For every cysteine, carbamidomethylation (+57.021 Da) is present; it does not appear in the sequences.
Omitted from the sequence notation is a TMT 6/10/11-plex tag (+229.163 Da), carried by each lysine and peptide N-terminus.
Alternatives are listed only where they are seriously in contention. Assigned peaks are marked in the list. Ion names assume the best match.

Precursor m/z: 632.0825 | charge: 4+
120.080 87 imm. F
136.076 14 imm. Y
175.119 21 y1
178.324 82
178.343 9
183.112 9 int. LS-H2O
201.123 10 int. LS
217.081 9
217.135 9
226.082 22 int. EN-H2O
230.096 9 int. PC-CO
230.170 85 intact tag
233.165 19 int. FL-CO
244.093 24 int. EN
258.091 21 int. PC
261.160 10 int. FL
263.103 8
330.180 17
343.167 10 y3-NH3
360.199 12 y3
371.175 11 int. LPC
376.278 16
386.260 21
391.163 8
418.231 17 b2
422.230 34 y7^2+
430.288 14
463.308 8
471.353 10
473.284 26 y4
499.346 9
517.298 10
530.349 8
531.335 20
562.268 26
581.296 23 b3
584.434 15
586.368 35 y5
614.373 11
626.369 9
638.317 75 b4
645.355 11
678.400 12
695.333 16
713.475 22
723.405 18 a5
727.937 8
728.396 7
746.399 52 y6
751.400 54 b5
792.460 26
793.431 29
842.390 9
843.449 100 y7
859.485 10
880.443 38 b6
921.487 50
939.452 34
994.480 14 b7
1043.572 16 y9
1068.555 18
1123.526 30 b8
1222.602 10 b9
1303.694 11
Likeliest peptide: GMYGIENEVFLSLPCILNAR [99%]
Chemical formula: C110[13C]4H182N27[15N]O32S2 | Share of listed intensity explained: 61% | Bond coverage: 15 of 19 | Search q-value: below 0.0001 | Taxon: Homo sapiens | Stretches of unproven order: G1-M2, F10-L11, S12-L13, N18-A19

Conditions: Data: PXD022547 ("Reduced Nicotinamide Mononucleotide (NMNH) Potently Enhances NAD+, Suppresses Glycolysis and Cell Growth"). The origin of the sample is Homo sapiens. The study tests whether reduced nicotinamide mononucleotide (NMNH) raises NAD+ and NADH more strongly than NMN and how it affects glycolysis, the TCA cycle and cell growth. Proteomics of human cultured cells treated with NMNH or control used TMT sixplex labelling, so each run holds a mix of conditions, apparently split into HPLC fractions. The sample: material: cultured cells. The digesting enzyme was trypsin. Run on Orbitrap Fusion Lumos, fragmented with HCD.